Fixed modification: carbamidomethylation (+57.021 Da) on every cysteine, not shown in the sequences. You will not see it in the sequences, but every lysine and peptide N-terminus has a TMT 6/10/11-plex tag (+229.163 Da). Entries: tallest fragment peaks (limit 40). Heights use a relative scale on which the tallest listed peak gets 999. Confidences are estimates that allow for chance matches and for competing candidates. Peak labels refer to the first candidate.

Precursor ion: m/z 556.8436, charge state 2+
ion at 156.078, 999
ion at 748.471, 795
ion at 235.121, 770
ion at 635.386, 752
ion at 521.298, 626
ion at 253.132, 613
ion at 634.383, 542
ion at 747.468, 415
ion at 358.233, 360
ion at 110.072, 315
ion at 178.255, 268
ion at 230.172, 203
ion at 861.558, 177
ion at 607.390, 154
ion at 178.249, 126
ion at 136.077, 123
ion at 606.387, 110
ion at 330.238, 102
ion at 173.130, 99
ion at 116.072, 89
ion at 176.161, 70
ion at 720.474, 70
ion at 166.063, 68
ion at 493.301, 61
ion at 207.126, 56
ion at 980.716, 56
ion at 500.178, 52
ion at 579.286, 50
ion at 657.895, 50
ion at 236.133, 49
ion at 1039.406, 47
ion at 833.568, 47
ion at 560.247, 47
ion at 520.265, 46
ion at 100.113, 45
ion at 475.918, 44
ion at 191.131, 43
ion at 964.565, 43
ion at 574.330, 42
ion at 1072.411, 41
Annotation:
y1+ 156.078
y2+ 253.132
b1+ 358.233
b2+ 521.298
b3+ 634.383
b4+ 747.468
y2-H2O+ 235.121
a1+ 330.238
a2+ 493.301
a3+ 606.387
imm H 110.072
imm Y 136.077
intact tag 230.172
Candidates, best first:
* QYILLPH, probability 99%
Mods: only the fixed ones
Molecular formula: C51[13C]4H86N11[15N]O12
Monoisotopic mass: 1111.6593 Da
Error: +12.0 ppm
Bonds covered: 6 of 6
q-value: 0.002
Species: Desulfitobacterium hafniense
Precursor neutral mass: 1111.673 Da
Termini: one end was not made by the enzyme
Residues the ladder does not order: none

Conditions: The sample derives from Desulfitobacterium hafniense DCB-2. Recorded for this sample: strain: DCB-2; material: cells; extract: OFF-Gel peptide fraction; fraction: 10. Protein digestion was performed with trypsin. Measured on Orbitrap Fusion Lumos (HCD).